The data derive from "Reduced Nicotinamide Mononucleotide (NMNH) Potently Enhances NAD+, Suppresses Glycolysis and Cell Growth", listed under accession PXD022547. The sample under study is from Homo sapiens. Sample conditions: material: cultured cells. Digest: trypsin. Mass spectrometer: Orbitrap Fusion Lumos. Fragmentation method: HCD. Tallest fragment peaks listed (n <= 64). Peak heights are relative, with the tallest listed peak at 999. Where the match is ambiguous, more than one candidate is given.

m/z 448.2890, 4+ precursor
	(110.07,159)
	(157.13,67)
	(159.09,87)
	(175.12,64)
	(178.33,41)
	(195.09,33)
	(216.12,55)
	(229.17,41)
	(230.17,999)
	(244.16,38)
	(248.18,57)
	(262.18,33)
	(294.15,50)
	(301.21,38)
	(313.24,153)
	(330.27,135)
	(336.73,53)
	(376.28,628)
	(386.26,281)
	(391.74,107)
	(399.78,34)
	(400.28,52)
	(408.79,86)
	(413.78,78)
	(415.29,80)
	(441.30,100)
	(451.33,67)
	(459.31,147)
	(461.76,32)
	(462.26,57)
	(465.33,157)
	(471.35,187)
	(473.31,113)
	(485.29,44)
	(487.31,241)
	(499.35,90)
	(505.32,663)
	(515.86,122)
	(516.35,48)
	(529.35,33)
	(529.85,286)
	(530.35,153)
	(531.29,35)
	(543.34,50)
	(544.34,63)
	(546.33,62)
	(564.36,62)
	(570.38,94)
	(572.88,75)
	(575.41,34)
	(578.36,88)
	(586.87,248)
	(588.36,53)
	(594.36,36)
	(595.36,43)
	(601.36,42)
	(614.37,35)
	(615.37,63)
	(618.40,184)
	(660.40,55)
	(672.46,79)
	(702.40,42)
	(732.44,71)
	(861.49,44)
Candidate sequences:
#1 LK(+229.16)TK(+229.16)ENLEK(+229.16)	99%
PTMs: a TMT 6/10/11-plex tag on K2, a TMT 6/10/11-plex tag on K4 and a TMT 6/10/11-plex tag on K9
Molecular formula: C72[13C]12H147N16[15N]3O22
Theoretical neutral mass: 1789.1282 Da
Precursor mass error: -0.7 ppm
Matched intensity: 53%
Cleavages seen: 6 of 8
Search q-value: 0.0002
From protein: Caveolae-associated protein 1 (CAVIN1, Q6NZI2)
Position in protein: 257-265
Taxon: Homo sapiens
Residues whose order the peaks leave open: L1-K2, T3-K4
Peak assignments:
	(110.07,159) unassigned
	(157.13,67) unassigned
	(159.09,87) unassigned
	(175.12,64) unassigned
	(178.33,41) unassigned
	(195.09,33) unassigned
	(216.12,55) unassigned
	(229.17,41) unassigned
	(230.17,999) whole tag
	(244.16,38) y2-H2O++
	(248.18,57) unassigned
	(262.18,33) unassigned
	(294.15,50) unassigned
	(301.21,38) unassigned
	(313.24,153) unassigned
	(330.27,135) unassigned
	(336.73,53) unassigned
	(376.28,628) y1
	(386.26,281) unassigned
	(391.74,107) unassigned
	(399.78,34) unassigned
	(400.28,52) unassigned
	(408.79,86) unassigned
	(413.78,78) unassigned
	(415.29,80) unassigned
	(441.30,100) unassigned
	(451.33,67) unassigned
	(459.31,147) unassigned
	(461.76,32) unassigned
	(462.26,57) unassigned
	(465.33,157) b4++
	(471.35,187) b2
	(473.31,113) unassigned
	(485.29,44) unassigned
	(487.31,241) y2-H2O
	(499.35,90) unassigned
	(505.32,663) y2
	(515.86,122) unassigned
	(516.35,48) unassigned
	(529.35,33) unassigned
	(529.85,286) b5++
	(530.35,153) unassigned
	(531.29,35) unassigned
	(543.34,50) unassigned
	(544.34,63) unassigned
	(546.33,62) unassigned
	(564.36,62) unassigned
	(570.38,94) unassigned
	(572.88,75) unassigned
	(575.41,34) unassigned
	(578.36,88) b6-NH3++
	(586.87,248) b6++
	(588.36,53) internal TK(+229.16)E
	(594.36,36) unassigned
	(595.36,43) unassigned
	(601.36,42) y6-NH3++
	(614.37,35) unassigned
	(615.37,63) unassigned
	(618.40,184) y3
	(660.40,55) y7++
	(672.46,79) unassigned
	(702.40,42) internal TK(+229.16)EN
	(732.44,71) y4
	(861.49,44) y5